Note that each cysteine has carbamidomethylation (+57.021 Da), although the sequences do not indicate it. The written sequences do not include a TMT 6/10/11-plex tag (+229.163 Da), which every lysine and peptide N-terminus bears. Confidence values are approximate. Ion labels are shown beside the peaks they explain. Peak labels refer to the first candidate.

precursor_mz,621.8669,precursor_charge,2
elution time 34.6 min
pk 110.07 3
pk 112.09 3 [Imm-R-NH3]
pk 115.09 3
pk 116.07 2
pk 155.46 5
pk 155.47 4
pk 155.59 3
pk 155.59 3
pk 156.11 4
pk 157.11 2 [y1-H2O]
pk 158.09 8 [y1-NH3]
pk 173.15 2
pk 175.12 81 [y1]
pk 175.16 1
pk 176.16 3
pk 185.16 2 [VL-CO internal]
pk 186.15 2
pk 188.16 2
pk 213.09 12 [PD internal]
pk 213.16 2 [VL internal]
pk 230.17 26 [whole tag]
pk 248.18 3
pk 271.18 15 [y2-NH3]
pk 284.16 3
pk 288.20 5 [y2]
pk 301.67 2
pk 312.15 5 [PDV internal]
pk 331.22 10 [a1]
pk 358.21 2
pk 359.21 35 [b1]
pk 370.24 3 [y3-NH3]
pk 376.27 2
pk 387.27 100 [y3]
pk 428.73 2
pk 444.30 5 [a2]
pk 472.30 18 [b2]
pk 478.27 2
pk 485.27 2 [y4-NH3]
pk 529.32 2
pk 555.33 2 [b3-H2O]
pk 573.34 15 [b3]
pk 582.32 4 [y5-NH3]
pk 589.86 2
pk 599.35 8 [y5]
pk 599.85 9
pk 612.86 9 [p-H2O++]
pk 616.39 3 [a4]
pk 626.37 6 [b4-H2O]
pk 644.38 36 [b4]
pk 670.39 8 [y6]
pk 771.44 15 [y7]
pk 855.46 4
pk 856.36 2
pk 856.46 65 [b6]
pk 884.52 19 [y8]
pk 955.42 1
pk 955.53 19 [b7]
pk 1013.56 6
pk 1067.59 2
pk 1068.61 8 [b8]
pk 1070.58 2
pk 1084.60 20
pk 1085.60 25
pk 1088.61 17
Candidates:
1. ELTAPDVLR 99%
Elemental formula: C52[13C]4H96N13[15N]O17
Precursor error: +0.8 ppm
Intensity explained: 80%
Measured neutral mass: 1241.719 Da
Order not shown by the fragments: P5-D6

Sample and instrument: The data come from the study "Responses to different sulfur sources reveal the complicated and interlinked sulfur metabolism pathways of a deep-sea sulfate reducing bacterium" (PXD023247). Species: Oceanidesulfovibrio marinus. Sample details: run type: fraction series; strain: CS1; material: cells. Protein cleavage by trypsin. The peptide ions were fragmented by HCD; the mass spectrometer was Q Exactive Plus.